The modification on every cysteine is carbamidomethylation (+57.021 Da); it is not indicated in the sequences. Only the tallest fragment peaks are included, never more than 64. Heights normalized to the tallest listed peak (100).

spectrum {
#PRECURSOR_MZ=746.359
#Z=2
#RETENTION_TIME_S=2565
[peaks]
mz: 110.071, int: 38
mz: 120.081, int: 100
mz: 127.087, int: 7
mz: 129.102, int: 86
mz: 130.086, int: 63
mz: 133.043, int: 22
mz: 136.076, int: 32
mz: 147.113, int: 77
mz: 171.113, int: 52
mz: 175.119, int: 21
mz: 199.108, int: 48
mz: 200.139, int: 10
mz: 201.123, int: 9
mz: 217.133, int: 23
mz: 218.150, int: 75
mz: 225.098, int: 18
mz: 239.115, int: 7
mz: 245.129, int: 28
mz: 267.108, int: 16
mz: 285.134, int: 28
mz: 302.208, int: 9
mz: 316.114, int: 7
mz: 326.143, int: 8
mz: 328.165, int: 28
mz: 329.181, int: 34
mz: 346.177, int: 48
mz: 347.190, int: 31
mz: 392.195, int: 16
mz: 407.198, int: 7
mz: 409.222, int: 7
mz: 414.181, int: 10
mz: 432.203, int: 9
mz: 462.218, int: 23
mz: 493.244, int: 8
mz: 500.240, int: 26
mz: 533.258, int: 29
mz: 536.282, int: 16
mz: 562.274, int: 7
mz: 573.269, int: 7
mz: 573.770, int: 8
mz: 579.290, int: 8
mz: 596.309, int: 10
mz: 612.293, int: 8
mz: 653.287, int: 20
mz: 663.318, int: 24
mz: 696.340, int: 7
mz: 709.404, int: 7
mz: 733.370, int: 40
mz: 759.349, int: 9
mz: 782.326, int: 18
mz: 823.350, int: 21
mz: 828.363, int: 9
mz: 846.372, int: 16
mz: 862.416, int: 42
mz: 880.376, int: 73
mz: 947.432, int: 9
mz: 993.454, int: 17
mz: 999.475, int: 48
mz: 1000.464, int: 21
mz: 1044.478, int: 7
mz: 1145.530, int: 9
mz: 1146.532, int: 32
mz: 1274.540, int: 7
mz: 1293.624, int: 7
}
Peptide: TPFFHESIADEAK
Confidence: 0.99
Elemental formula: C68H98N16O22; Calculated mass: 1490.7042 Da; Intensity explained: 74%; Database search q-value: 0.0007; Taxon: Phaeodactylum tricornutum
Labelled peaks:
147.113,y1+
218.150,y2+
347.190,y3+
462.218,y4+
533.258,y5+
733.370,y7+
862.416,y8+
999.475,y9+
500.240,y9++
1146.532,y10+
573.770,y10++
1293.624,y11+
199.108,b2+
346.177,b3+
493.244,b4+
759.349,b6+
846.372,b7+
1145.530,b10+
573.269,b10++
129.102,y1-H2O+
130.086,y1-NH3+
200.139,y2-H2O+
201.123,y2-NH3+
329.181,y3-H2O+
328.165,b3-H2O+
612.293,b5-H2O+
828.363,b7-H2O+
171.113,a2+
217.133,internal-PF-CO
239.115,internal-HE-CO
245.129,internal-PF
267.108,internal-HE
285.134,internal-FH
316.114,internal-ADE
392.195,internal-PFF
432.203,internal-FFH
110.071,imm H
120.081,imm F

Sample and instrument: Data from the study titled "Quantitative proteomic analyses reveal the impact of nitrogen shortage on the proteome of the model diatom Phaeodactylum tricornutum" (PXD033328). The sample analysed here came from Phaeodactylum tricornutum. Sample details: strain: Pt1 CCMP2561; material: cells; time: 7 days. Peptides were produced with trypsin as the protease. Note that the data were acquired on Q Exactive HF with HCD fragmentation.